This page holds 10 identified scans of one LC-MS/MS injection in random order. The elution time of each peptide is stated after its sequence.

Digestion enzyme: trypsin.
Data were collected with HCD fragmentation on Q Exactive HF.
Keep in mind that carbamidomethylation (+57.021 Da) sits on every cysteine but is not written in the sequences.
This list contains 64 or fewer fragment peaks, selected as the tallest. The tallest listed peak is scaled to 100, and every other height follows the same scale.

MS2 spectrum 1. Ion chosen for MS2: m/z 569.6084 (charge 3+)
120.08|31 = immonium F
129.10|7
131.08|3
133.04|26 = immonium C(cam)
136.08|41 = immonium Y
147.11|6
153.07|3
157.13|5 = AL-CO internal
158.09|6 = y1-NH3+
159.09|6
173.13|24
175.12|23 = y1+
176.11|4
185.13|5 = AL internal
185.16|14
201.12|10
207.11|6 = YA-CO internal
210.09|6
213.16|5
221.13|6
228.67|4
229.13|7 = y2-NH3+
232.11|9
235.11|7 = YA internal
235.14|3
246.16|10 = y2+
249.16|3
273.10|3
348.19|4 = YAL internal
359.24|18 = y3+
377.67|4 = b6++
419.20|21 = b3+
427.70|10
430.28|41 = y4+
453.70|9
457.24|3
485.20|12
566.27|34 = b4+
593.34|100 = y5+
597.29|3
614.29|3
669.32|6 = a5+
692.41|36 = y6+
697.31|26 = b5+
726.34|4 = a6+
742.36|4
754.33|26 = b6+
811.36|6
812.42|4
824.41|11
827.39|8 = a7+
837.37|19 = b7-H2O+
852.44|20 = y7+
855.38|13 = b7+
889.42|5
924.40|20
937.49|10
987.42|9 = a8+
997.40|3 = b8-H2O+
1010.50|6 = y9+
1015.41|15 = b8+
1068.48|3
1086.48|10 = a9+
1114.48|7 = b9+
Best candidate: RFDFMGTCVYALAR
Est. probability: 99%
Retention time: 41.7 min

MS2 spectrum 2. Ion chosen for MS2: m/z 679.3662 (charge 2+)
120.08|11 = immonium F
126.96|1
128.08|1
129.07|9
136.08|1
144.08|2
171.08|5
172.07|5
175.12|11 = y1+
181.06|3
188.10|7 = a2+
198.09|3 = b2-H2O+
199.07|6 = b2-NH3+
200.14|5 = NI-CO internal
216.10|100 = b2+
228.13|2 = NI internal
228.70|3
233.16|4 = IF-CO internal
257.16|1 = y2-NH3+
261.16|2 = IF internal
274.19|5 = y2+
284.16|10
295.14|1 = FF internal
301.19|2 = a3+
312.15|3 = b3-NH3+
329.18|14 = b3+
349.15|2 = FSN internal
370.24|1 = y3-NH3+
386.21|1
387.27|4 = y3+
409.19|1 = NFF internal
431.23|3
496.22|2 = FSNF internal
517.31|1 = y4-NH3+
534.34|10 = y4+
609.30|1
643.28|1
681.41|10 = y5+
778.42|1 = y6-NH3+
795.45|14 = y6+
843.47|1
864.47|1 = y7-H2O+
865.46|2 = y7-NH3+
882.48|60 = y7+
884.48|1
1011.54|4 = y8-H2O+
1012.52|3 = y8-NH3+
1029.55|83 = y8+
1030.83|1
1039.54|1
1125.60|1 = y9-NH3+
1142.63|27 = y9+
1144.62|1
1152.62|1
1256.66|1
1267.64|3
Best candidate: TNIFSNFFLVR
Est. probability: 99%
Retention time: 47.9 min

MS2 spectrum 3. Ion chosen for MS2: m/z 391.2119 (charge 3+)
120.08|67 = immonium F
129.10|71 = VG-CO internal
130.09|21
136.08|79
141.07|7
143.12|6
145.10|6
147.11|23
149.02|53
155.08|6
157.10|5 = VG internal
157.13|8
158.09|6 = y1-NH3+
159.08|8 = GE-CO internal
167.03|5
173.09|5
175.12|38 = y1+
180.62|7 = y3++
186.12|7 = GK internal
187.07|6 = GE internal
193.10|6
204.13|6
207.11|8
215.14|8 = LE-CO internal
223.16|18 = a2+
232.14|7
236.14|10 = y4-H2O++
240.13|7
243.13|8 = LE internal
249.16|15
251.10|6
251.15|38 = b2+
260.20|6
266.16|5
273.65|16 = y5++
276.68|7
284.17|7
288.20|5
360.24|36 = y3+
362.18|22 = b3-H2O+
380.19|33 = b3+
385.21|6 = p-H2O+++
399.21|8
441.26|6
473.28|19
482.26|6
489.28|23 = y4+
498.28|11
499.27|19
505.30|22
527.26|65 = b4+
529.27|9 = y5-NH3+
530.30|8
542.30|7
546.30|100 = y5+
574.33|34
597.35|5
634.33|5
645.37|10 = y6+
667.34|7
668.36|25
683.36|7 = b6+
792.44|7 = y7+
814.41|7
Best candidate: HLEFVGEGKR
Est. probability: 99%
Retention time: 18.2 min

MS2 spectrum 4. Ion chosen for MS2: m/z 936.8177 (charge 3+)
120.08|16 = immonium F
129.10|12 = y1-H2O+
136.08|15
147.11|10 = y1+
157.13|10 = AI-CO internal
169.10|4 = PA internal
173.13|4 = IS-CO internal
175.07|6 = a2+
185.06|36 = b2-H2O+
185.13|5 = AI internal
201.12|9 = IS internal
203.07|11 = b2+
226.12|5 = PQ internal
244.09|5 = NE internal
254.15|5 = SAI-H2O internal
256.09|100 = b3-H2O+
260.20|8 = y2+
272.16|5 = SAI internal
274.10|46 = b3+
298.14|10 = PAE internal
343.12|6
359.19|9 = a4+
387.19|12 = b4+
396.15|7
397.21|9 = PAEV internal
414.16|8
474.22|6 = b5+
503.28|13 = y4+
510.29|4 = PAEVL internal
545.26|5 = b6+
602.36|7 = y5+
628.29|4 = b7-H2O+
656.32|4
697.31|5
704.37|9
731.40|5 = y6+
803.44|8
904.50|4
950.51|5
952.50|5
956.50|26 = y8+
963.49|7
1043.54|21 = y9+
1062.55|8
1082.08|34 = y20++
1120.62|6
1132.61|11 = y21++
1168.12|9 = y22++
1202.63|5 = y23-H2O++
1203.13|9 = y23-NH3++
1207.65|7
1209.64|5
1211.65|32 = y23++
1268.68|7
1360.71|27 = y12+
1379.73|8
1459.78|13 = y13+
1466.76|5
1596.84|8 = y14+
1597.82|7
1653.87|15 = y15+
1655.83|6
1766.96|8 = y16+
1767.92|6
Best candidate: DSAISATPAEVLGHVFGLSPQEVNELK
Est. probability: 99%
Retention time: 48.2 min

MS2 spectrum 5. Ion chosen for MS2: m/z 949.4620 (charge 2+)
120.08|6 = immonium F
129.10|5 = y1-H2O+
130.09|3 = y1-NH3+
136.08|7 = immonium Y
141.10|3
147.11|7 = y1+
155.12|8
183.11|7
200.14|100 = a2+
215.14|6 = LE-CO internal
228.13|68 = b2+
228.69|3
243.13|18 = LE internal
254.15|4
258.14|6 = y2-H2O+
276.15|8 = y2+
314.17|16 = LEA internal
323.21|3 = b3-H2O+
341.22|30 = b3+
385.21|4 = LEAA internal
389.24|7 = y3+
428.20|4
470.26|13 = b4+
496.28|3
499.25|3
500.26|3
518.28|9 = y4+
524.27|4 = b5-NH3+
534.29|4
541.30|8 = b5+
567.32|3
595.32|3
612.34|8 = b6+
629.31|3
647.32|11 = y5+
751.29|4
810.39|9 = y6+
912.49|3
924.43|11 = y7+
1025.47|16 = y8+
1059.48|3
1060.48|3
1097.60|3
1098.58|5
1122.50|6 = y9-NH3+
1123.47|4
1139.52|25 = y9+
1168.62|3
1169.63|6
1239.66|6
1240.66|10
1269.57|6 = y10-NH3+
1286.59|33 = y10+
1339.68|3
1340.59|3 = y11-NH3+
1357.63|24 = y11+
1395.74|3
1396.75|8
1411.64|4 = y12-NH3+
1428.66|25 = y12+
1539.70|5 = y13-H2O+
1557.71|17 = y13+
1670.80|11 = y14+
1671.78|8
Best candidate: NILEAAFNTNYEEIEK
Est. probability: 99%
Retention time: 43.5 min

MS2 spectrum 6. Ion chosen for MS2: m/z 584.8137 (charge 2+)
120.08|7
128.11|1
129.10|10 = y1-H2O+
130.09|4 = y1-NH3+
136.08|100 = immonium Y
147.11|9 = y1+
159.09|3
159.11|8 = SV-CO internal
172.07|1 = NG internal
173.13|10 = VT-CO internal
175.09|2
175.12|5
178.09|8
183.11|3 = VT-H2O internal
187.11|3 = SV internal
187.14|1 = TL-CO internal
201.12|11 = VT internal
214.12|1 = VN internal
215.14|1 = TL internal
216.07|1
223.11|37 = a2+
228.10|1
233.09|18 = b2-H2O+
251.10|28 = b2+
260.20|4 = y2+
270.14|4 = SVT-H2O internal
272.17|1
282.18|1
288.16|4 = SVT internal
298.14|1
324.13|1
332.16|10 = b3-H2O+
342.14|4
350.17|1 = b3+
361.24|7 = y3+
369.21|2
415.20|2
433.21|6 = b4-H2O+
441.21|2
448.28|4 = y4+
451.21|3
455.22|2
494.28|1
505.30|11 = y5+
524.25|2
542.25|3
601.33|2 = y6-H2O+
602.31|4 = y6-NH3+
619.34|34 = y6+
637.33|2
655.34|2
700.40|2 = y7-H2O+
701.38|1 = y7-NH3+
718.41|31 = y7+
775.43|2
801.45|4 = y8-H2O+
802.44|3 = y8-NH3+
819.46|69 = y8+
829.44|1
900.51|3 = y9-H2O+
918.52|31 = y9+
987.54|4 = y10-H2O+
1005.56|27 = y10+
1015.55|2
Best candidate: YSVTVNGSTLK
Est. probability: 99%
Retention time: 27.8 min

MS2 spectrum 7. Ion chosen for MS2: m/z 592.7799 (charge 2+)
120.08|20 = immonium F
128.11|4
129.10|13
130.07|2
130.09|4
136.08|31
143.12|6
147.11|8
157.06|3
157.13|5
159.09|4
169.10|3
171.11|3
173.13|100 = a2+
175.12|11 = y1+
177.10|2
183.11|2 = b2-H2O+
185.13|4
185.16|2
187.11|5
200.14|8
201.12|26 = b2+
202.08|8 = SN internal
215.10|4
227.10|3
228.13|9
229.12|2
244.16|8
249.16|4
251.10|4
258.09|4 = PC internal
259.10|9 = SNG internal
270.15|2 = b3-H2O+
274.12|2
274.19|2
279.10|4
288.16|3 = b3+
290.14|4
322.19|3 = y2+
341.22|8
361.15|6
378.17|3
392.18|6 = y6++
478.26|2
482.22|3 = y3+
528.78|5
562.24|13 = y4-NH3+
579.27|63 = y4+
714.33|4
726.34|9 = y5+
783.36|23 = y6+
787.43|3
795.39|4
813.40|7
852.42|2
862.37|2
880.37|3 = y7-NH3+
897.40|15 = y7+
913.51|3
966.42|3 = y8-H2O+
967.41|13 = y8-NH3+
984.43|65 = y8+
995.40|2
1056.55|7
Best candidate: SISNGFPCFR
Est. probability: 99%
Retention time: 36.2 min

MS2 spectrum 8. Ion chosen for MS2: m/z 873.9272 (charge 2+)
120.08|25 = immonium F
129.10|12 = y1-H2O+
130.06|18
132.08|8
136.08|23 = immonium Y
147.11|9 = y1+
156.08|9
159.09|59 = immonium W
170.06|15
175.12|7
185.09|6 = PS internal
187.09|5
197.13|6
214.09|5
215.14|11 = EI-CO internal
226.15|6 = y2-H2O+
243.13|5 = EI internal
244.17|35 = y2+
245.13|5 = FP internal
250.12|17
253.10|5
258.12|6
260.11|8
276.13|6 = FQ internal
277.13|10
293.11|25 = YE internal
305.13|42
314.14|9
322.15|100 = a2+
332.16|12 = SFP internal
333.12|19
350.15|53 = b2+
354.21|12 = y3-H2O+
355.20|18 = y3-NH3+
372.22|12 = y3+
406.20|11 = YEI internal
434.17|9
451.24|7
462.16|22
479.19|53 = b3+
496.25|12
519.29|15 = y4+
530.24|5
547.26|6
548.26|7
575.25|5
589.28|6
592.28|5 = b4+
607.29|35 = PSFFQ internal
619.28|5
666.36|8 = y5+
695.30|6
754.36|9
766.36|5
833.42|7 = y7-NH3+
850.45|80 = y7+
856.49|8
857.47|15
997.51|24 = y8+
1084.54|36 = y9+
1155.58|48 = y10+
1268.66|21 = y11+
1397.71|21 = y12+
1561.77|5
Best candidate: WYEIASFPSFFQPK
Est. probability: 99%
Retention time: 47.6 min

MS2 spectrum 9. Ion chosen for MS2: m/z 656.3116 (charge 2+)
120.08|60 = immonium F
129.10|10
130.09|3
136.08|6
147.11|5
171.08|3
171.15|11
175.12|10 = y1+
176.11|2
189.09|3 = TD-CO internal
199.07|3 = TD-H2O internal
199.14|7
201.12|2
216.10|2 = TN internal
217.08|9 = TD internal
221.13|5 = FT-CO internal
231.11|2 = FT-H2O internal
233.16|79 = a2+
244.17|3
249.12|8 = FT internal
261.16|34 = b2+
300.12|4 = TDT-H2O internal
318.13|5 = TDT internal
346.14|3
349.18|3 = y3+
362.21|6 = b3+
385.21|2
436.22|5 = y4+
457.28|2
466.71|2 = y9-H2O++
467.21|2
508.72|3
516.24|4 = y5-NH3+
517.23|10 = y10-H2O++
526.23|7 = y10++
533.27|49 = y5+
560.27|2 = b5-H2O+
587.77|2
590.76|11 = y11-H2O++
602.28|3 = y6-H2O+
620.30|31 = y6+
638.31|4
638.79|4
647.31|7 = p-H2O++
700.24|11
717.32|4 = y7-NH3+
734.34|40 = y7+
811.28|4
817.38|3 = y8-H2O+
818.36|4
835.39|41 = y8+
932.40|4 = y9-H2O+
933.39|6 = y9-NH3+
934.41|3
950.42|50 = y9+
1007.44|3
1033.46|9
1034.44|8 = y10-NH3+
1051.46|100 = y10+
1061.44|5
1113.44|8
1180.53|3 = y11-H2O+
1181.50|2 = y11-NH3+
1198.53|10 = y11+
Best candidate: LFTDTNSPSSSR
Est. probability: 99%
Retention time: 20.7 min

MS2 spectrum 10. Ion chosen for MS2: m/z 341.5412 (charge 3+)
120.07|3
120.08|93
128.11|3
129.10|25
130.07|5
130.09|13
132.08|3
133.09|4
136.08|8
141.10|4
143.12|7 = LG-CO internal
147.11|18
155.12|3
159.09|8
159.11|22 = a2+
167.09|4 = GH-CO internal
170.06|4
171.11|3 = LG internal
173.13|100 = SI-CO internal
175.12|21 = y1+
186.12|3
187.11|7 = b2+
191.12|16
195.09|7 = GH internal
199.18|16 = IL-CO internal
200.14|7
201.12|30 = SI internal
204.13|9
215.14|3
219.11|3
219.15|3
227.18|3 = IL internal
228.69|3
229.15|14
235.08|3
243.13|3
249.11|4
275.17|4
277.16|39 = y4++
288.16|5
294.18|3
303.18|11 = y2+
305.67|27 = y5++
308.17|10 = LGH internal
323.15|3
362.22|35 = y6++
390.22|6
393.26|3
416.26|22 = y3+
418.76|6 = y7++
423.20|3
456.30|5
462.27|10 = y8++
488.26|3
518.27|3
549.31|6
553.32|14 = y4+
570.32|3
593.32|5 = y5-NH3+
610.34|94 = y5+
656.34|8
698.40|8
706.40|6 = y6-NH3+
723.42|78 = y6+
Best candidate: VSILGHLQR
Est. probability: 99%
Retention time: 29.6 min